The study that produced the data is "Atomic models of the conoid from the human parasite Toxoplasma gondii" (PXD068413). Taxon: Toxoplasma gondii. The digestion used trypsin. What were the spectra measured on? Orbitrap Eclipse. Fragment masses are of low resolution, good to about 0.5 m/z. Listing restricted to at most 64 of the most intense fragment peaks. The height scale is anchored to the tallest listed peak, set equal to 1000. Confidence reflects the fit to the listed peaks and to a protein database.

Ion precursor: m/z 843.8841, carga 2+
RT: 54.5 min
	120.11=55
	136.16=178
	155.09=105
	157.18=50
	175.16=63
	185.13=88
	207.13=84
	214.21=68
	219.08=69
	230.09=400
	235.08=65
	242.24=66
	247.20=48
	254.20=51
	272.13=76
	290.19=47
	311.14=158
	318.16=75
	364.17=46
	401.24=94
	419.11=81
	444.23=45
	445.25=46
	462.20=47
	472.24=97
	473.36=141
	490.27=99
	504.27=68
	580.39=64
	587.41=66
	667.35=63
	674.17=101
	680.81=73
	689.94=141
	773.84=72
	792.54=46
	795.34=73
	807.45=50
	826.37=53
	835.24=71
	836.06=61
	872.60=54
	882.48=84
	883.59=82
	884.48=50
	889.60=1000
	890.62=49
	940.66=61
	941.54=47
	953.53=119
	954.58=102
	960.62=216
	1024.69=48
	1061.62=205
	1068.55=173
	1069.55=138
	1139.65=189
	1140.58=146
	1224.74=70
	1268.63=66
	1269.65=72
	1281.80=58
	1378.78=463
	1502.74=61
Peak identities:
- 175.16: y1 +R
- 504.27: y4 +AEE
- 667.35: y5 +Y
- 795.34: y6 +Q
- 882.48: y7 +S
- 953.53: y8 +A
- 1068.55: y9 +D
- 1139.65: y10 +A
- 1268.63: y11 +E
- 1502.74: y13 +SF
- 185.13: b2 +IA
- 272.13: b3 +S
- 419.11: b4 +F
- 254.20: b3-H2O
- 401.24: b4-H2O
- 120.11: imm(F)
- 136.16: imm(Y)
- 1069.55: y9 isotope
- 1140.58: y10 isotope
Best match: IASFEADASQYAEER
P(correct): 0.99
Modifications: none
Theoretical neutral mass: 1685.7533 Da
Error: +0.2 ppm
Intensity explained: 27%
Protein: G protein gamma domain-containing protein (TGME49_252880, S8FDT0)
Protein positions: 2627-2641
Organism: Toxoplasma gondii
Observed mass: 1685.754 Da